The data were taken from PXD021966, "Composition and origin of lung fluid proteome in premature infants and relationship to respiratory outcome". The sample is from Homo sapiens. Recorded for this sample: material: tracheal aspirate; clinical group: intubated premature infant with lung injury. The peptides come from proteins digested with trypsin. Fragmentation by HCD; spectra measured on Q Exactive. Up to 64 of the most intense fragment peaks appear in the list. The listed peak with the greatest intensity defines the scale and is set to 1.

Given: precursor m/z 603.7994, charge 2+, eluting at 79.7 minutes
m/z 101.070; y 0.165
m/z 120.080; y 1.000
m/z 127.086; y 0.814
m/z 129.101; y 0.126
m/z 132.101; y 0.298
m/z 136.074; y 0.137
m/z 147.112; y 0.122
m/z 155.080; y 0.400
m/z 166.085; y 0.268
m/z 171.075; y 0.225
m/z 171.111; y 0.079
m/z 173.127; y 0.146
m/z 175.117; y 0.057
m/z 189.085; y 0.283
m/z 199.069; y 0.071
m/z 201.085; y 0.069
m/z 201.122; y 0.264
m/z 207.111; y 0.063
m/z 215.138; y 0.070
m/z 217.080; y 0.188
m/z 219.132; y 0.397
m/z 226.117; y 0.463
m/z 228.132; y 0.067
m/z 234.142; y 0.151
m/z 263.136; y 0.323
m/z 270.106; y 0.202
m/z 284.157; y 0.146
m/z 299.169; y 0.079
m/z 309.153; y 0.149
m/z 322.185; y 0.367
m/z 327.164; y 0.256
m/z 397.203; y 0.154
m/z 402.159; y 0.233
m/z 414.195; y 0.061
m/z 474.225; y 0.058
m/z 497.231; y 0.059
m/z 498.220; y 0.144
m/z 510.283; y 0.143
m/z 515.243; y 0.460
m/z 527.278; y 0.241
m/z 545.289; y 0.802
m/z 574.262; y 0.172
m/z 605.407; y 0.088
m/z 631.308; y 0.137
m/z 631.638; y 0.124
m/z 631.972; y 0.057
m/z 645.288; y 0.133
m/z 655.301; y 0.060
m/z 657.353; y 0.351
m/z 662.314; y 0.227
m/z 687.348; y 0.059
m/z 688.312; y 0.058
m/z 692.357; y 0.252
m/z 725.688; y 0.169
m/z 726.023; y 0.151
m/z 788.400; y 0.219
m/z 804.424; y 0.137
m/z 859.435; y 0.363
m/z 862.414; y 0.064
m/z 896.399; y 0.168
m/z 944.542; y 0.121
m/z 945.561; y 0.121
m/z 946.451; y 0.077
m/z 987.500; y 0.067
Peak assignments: y1 = 132.10, y2 = 219.13, y5 = 545.29, y6 = 692.36, b2 = 217.08, b4 = 402.16, b5 = 515.24, b6 = 662.31, y2-H2O = 201.12, y5-H2O = 527.28, b2-H2O = 199.07, b3-H2O = 270.11, b5-H2O = 497.23, b5-NH3 = 498.22, b6-NH3 = 645.29, a2 = 189.09, internal ANL = 299.17, internal PQT-H2O = 309.15, internal PQT = 327.16, internal PQTS = 414.20, Imm-Q = 101.07, Imm-F = 120.08
Best match: DTANLFPQTSL - confident
Monoisotopic mass: 1205.5928 Da; Mass error: -7.1 ppm; Organism: Homo sapiens; Measured neutral mass: 1205.584 Da; Peptide ends: one end was not made by the enzyme; Residues the ladder does not order: D1-T2, A3-N4, P7-T9